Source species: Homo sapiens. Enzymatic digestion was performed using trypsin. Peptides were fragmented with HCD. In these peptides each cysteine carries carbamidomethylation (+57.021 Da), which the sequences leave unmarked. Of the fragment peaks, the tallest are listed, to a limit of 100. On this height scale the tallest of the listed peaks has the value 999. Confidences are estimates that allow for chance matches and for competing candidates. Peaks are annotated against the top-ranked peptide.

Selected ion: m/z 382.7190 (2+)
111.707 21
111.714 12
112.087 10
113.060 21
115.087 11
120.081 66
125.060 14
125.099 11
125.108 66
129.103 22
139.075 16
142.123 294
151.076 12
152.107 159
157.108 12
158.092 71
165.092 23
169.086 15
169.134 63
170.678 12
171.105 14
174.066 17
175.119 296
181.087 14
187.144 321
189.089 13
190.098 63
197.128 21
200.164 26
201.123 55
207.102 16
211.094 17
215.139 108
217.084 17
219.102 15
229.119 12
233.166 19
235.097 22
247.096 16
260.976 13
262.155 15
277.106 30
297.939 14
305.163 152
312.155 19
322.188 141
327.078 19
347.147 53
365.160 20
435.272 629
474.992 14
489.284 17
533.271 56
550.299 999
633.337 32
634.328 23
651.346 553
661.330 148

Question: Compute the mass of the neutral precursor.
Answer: 763.423 Da, where the mass equals 2 times (m/z − 1.00728).

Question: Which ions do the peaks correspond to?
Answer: imm(R-NH3) = 112.09; imm(F) = 120.08; y1-H2O = 157.11; y1-NH3 = 158.09; y1 = 175.12; a2 = 187.14; int(TD-CO) = 189.09; b2-H2O = 197.13; int(DI-CO) = 201.12; b2 = 215.14; int(TD) = 217.08; int(DI) = 229.12; y2-NH3 = 305.16; b3-H2O = 312.16; y2 = 322.19; y3 = 435.27; y4-NH3 = 533.27; y4 = 550.30; y5-H2O = 633.34; y5 = 651.35

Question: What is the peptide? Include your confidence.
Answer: LTDIFR (0.99)

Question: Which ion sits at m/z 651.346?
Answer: It is y5 at m/z 651.346: the last 5 residues (TDIFR), charge 1+.